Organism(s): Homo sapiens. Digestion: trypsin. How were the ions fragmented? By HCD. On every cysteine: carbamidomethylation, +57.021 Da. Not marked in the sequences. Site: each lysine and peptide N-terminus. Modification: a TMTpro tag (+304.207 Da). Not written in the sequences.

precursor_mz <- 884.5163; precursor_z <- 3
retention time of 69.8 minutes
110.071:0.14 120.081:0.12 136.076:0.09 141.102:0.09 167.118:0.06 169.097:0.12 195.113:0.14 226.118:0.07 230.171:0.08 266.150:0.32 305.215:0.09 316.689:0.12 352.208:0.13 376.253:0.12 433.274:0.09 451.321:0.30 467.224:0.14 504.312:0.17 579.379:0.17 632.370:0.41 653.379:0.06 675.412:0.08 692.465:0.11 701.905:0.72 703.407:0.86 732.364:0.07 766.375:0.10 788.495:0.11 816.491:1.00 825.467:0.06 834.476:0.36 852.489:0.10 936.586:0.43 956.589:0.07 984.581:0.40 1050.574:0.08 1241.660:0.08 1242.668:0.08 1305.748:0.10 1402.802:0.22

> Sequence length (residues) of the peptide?
Residue count: 21.

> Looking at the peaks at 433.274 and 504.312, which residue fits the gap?
The residue mass of alanine (A) is 71.037, which matches the gap of 71.038.

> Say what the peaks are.
y1 at 451.321, y2 at 579.379, y3 at 692.465, y5 at 936.586, y9 at 1305.748, y9++ at 653.379, y10 at 1402.802, y10++ at 701.905, y13++ at 834.476, b1 at 376.253, b2 at 433.274, b3 at 504.312, b4 at 632.370, b5 at 703.407, b6 at 816.491, b8 at 984.581, y13-H2O++ at 825.467, a5 at 675.412, a6 at 788.495, a8 at 956.589, internal PA-CO at 141.102, internal PP-CO at 167.118, internal PA at 169.097, internal PP at 195.113, internal QP at 226.118, internal PAP at 266.150, internal PPGSQ at 467.224, imm F at 120.081, intact tag at 305.215

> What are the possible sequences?
AGAQALPAPPAPPGSQPFLQK
Confidence in the match: confident

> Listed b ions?
b1, b2, b3, b4, b5, b6 and b8.

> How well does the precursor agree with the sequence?
Calculation gives m/z 884.5103, hence an error of +6.7 ppm.

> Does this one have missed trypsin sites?
There are none.